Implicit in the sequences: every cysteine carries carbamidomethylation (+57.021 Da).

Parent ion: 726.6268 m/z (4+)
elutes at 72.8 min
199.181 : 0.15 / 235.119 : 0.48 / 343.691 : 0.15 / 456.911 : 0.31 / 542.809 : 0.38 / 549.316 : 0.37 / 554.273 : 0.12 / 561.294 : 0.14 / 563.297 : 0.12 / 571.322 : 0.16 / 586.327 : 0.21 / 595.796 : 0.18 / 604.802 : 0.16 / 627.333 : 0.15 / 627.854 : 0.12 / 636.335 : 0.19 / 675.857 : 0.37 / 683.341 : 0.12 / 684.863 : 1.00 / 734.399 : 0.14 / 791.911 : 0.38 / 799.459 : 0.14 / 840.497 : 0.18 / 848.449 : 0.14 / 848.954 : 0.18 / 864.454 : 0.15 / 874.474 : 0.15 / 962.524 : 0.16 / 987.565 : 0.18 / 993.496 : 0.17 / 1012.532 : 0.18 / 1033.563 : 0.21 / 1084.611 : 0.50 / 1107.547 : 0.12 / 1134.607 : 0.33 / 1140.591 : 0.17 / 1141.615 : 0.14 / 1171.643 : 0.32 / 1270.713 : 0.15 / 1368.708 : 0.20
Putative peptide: APGSLHSTLENTLDVPHTAYLHGGLFR - 0.99
Theoretical neutral mass: 2902.4726 Da
Mass error: +1.9 ppm
Bonds covered: 15 of 26
Protein: Iron-sulfur cluster-binding protein, Rieske family (MXAN_0981, Q1DDN1)
Protein positions: 161-187
Assignments:
mz,ion
684.863,y12(2+)
235.119,PH internal
791.911,y14(2+)
675.857,y12-18(2+)
549.316,y5
1134.607,y10
456.911,y12(3+)
1033.563,y9
1368.708,y12
636.335,y11(2+)
595.796,b12-18(2+)
848.954,y15(2+) 13C
993.496,b10
962.524,y8
604.802,b12(2+)
343.691,y6(2+)
627.333,y11-18(2+)
864.454,b9
799.459,y7
848.449,y15(2+)
734.399,y13(2+)
563.297,b6
1107.547,b11
554.273,b11(2+)

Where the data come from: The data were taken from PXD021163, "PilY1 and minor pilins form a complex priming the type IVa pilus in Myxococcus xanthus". The sample was obtained from Myxococcus xanthus DK 1622. The sample: strain: DK1622 derivative. Protein digestion was performed with trypsin. Instrument: Q Exactive.